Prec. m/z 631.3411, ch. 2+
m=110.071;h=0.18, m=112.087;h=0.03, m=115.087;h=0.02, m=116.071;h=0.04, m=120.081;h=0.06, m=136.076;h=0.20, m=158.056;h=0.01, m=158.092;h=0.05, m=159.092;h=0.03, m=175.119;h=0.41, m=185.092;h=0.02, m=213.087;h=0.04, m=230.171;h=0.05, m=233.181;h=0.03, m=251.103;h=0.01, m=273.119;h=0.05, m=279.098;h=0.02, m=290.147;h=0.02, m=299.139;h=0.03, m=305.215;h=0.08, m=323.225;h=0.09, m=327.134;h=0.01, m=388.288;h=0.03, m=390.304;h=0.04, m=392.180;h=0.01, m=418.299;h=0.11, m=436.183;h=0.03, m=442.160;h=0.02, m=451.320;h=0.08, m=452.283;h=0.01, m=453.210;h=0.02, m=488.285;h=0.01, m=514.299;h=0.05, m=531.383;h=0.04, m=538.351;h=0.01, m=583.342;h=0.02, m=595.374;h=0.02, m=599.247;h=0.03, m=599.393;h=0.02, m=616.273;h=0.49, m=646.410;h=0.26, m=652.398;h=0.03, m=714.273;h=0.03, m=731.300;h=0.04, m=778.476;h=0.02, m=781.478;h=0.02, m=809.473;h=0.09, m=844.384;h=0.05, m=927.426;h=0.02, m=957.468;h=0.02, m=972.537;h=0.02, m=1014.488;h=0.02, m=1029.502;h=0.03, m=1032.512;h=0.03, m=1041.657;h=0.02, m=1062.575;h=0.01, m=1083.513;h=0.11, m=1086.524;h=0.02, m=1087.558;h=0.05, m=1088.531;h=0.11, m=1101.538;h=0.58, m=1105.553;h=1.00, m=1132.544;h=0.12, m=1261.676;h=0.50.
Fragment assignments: 175.119: y1 +R, 290.147: y2 +D, 453.210: y3 +Y, 616.273: y4 +Y, 731.300: y5 +D, 844.384: y6 +L, 418.299: b1 +[+304.2071]-L, 531.383: b2 +L, 646.410: b3 +D, 809.473: b4 +Y, 972.537: b5 +Y, 1087.558: b6 +D, 158.092: y1-NH3, 273.119: y2-NH3, 436.183: y3-NH3, 599.247: y4-NH3, 714.273: y5-NH3, 390.304: a1, 781.478: a4, 1261.676: parent, 392.180: internal-LDY, 442.160: internal-DYY, 112.087: immonium R-NH3, 136.076: immonium Y, 305.215: cleaved tag
Assignment: [+304.2071]-LLDYYDR
Match confidence: very strong
Cleavages seen: 6 of 6 | Protein match: Acyl-CoA synthetase family member 3 (Acsf3, D3ZUX7) | Residues: 383-389 | Organism: Rattus norvegicus | Measured neutral mass: 1260.668 Da | Order not fixed by the main ion series: none

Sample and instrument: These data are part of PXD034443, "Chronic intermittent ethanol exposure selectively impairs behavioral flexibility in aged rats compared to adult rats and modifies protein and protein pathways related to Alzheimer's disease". The origin of the sample is Rattus norvegicus. Experimental condition: material: hippocampus; time: young adult (8 weeks old at start); tmt mix: ethanol gavage and water gavage rats; fraction: 2. The proteins were cleaved with trypsin. Instrument used: Q Exactive HF.